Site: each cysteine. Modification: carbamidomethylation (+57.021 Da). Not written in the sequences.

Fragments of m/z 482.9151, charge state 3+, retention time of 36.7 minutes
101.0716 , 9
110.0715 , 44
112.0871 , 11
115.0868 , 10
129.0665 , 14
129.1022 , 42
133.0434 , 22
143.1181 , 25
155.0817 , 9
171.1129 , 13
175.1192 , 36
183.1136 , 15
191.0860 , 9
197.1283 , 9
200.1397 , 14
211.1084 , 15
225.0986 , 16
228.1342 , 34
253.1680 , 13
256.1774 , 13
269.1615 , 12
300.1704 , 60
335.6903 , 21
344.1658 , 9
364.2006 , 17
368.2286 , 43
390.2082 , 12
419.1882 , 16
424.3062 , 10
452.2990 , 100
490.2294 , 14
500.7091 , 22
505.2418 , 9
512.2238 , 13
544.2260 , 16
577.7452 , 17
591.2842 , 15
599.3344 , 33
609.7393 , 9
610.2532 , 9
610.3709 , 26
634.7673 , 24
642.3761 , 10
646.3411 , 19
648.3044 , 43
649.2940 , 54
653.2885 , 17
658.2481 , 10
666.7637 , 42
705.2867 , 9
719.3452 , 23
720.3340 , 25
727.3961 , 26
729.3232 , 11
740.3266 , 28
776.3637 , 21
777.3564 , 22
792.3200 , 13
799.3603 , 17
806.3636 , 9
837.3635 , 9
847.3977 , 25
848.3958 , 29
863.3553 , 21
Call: RVPVM[Oxidation]AGAGSNNTR at M+1
Confidence: strong, 90%
Mods: oxidation on M5; Order not fixed by the main ion series: R1-V2, P3-V4, S10-N11, N12-T13
Fragment assignments:
  175.1192 y1
  390.2082 y3
  591.2842 y5
  648.3044 y6
  719.3452 y7
  776.3637 y8
  847.3977 y9
  256.1774 b2
  452.2990 b4
  599.3344 b5
  300.1704 b5²⁺
  335.6903 b6²⁺
  727.3961 b7
  364.2006 b7²⁺
  424.3062 a4
  344.1658 int PVM[Oxidation]
  112.0871 immonium R-NH3
  848.3958 y9 iso1

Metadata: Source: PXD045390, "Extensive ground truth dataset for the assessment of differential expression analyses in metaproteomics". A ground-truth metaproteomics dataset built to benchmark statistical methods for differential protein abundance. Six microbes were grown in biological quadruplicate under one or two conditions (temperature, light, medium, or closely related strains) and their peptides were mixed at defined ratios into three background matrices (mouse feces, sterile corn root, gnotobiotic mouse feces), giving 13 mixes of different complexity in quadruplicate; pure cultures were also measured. The digesting enzyme was trypsin. These are HCD spectra acquired on Orbitrap Exploris 480.